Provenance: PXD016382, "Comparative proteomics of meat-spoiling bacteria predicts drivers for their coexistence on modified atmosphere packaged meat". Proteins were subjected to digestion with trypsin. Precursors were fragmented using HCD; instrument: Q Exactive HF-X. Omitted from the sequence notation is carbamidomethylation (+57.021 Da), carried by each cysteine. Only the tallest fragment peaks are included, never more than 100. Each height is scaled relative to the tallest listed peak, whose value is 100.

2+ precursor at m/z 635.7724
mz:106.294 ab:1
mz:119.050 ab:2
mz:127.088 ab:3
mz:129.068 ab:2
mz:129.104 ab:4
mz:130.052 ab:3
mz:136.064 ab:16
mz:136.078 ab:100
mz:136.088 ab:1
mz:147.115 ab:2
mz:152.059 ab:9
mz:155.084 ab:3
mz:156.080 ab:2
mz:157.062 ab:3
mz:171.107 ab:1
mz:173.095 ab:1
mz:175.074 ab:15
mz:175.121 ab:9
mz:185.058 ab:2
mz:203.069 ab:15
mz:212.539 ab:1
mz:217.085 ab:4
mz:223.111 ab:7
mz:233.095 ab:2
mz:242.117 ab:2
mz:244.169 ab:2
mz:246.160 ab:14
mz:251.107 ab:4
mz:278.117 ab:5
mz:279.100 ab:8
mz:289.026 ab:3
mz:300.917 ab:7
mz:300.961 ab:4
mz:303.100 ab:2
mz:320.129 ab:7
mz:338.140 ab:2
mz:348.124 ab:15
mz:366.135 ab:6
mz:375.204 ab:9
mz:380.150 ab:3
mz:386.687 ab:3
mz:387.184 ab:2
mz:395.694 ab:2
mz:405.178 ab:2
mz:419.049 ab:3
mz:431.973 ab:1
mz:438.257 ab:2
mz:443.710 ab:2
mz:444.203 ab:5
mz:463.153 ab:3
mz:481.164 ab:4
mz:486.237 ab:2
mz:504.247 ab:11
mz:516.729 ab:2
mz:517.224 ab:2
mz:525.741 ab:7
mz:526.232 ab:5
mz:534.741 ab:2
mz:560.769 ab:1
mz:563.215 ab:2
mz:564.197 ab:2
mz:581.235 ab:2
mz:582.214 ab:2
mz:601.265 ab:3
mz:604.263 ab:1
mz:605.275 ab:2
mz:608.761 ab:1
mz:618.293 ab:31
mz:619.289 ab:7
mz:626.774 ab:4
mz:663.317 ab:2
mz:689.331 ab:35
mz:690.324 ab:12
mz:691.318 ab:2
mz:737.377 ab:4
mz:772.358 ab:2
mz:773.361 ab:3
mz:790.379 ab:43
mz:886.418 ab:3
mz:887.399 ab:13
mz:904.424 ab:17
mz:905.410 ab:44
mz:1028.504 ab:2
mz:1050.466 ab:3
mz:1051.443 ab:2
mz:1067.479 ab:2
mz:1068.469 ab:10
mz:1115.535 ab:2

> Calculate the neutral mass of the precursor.
The neutral mass is 1269.530 Da, from (m/z − 1.00728) × 2.

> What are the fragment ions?
175.121 (y1 +R) | 246.160 (y2 +A) | 375.204 (y3 +E) | 504.247 (y4 +E) | 618.293 (y5 +N) | 689.331 (y6 +A) | 790.379 (y7 +T) | 395.694 (y7(2+)) | 905.410 (y8 +N(deam)) | 1068.469 (y9 +Y) | 534.741 (y9(2+)) | 203.069 (b2 +DS) | 366.135 (b3 +Y) | 481.164 (b4 +N(deam)) | 582.214 (b5 +T) | 486.237 (y4-H2O) | 601.265 (y5-NH3) | 773.361 (y7-NH3) | 386.687 (y7-H2O(2+)) | 387.184 (y7-NH3(2+)) | 887.399 (y8-H2O) | 444.203 (y8-H2O(2+)) | 1050.466 (y9-H2O) | 1051.443 (y9-NH3) | 525.741 (y9-H2O(2+)) | 526.232 (y9-NH3(2+)) | 185.058 (b2-H2O) | 348.124 (b3-H2O) | 463.153 (b4-H2O) | 564.197 (b5-H2O) | 175.074 (a2) | 338.140 (a3) | 155.084 (TA-H2O internal) | 173.095 (TA internal) | 217.085 (N(deam)T internal) | 223.111 (SY-CO internal) | 233.095 (SY-H2O internal) | 251.107 (SY internal) | 279.100 (YN(deam) internal) | 380.150 (YN(deam)T internal) | 136.078 (Imm-Y)

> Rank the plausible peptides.
DSYN(deam)TANEEAR
Conf.: 0.99

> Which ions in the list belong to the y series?
y1, y2, y3, y4, y5, y6, y7, y8 and y9.

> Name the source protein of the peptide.
Aldehyde-alcohol dehydrogenase (CKN69_12380, A0A2R8A1J6, Carnobacterium divergens), residues 695 to 705; it is shared, with other genes numbering 1.